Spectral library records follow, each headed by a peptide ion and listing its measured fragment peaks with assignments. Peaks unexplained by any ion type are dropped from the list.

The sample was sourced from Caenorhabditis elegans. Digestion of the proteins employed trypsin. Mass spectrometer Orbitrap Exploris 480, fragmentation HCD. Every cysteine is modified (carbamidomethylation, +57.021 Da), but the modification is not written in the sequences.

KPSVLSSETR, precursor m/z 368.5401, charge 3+
mz[157.096] = 3955 b3 2+,
mz[175.118] = 10000 y1,
mz[226.153] = 3318 b2,
mz[259.138] = 1088 y2-NH3,
mz[266.150] = 1967 PSV-H2O internal,
mz[276.166] = 6066 y2,
mz[284.159] = 2502 PSV internal,
mz[337.678] = 1644 y6-H2O 2+,
mz[395.228] = 1063 b4-NH3,
mz[405.208] = 3432 y3,
mz[412.254] = 8624 b4,
mz[492.240] = 4749 y4,
mz[525.339] = 2041 b5,
mz[561.262] = 1284 y5-H2O,
mz[579.270] = 7125 y5
Estimated probability: 0.99